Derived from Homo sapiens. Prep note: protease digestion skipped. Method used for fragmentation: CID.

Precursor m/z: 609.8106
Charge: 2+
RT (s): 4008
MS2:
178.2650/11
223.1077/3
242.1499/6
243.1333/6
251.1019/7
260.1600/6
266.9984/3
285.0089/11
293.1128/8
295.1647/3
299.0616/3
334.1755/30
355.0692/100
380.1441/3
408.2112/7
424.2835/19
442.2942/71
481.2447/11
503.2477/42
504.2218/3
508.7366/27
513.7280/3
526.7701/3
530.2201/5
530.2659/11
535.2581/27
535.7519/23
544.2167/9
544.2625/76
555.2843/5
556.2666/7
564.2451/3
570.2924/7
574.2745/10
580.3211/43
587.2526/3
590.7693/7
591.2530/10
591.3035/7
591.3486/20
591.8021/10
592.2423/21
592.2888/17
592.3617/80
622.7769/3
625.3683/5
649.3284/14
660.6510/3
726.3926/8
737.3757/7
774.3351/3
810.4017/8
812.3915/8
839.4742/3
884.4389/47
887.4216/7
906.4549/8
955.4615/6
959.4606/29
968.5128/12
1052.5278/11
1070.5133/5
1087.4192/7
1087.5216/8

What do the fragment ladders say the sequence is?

Precursor (2+) at m/z 609.8106: neutral mass 1217.607 Da.

Reading from the C-terminal end, the y series starts at water plus a proton (19.018):
y2 260.1600: +241.1422 = a gap that could be L/I + Q
y4 570.2924: +310.1324 = a gap that could be F + Y
y5 726.3926: +156.1002 = R
y6 839.4742: +113.0816 = L/I
y7 968.5128: +129.0386 = E
From the final y ion to the full peptide (MH+): 250.10 = a gap that could be S + Y

b series, read from the N-terminus, starting from a proton (1.007):
b2 251.1019: +250.0946 = a gap that could be C + F, or S + Y
b3 380.1441: +129.0422 = E
b5 649.3284: +269.1843 = a gap that could be L/I + R
b6 812.3915: +163.0631 = Y
b7 959.4606: +147.0691 = F
b8 1087.5216: +128.0610 = Q
Subtract the last b ion from the whole peptide (MH+, less water): 113.08 = L/I

Reading, N- to C-terminus: <250.0946>ELRYFQL (unresolved stretches are given as masses). Leu and Ile weigh the same, so both are written L.

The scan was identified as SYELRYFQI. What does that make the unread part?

SY weighs 250.095, for the gap of 250.0946.
Whole peptide: calculated 1217.608 Da, measured 1217.607.

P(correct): 99%
Interpreted peaks:
* 223.11 = a2
* 242.15 = y2-H2O
* 243.13 = y2-NH3
* 251.10 = b2
* 260.16 = y2
* 380.14 = b3
* 535.26 = b8-H2O^2+
* 535.75 = b8-NH3^2+
* 544.26 = b8^2+
* 570.29 = y4
* 580.32 = int. LRYF
* 649.33 = b5
* 726.39 = y5
* 812.39 = b6
* 839.47 = y6
* 959.46 = b7
* 968.51 = y7
* 1087.52 = b8